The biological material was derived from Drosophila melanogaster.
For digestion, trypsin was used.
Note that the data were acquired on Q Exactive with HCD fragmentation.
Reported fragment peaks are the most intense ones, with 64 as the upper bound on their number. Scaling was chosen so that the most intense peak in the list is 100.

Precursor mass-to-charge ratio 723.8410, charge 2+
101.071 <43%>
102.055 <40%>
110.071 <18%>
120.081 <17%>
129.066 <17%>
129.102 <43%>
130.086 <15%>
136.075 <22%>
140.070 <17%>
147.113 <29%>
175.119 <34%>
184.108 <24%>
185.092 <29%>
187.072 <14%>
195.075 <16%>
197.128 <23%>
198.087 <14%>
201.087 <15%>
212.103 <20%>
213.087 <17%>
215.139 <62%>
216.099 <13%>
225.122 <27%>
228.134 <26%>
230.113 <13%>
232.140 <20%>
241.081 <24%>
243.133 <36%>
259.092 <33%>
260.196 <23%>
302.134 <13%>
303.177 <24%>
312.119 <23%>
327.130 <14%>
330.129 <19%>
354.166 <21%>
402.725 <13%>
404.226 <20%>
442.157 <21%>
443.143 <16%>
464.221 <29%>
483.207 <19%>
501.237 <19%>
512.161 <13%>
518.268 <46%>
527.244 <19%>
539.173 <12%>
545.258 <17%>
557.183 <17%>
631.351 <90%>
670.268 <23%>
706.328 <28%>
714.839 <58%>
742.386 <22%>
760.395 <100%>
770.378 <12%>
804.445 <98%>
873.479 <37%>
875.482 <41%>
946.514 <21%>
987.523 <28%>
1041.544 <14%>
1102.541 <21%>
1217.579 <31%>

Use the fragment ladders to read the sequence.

A neutral mass of 1445.667 Da follows from the precursor at m/z 723.8410 with charge 2+.

y ladder as read from the C-terminus, with water plus a proton (19.018) as the base:
y1 175.119: +156.101 = R
y2 232.140: +57.021 = G
y3 303.177: +71.037 = A
y4 404.226: +101.049 = T
y5 518.268: +114.042 = N
y6 631.351: +113.083 = L/I
y7 760.395: +129.044 = E
y8 873.479: +113.084 = L/I
y9 987.523: +114.044 = N
y10 1102.541: +115.018 = D
y11 1217.579: +115.038 = D
Remaining mass between the last y ion and MH+: 229.10 = tentatively Q + T, order unknown

These steps get as far as [229.10 Da]DDNLELNTAGR, leaving the gaps open. L = Leu or Ile.

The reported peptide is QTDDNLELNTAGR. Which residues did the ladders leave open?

229.10 Da is QT, whose residues add up to 229.106.
Calculated mass 1445.675 Da; observed 1445.667 Da.

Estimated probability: 0.90
Fragment matches:
m/z 101.071: a1+
m/z 102.055: imm. E
m/z 129.066: AG internal
m/z 175.119: y1+
m/z 198.087: NT-H2O internal
m/z 212.103: b2-H2O+
m/z 213.087: b2-NH3+
m/z 215.139: LE-CO internal
m/z 216.099: NT internal
m/z 225.122: LE-H2O internal
m/z 228.134: NL internal
m/z 230.113: b2+
m/z 232.140: y2+
m/z 243.133: LE internal
m/z 303.177: y3+
m/z 327.130: b3-H2O+
m/z 404.226: y4+
m/z 442.157: b4-H2O+
m/z 443.143: b4-NH3+
m/z 501.237: y5-NH3+
m/z 518.268: y5+
m/z 557.183: b5-NH3+
m/z 631.351: y6+
m/z 670.268: b6-NH3+
m/z 714.839: p-H2O++
m/z 742.386: y7-H2O+
m/z 760.395: y7+
m/z 873.479: y8+
m/z 987.523: y9+
m/z 1102.541: y10+
m/z 1217.579: y11+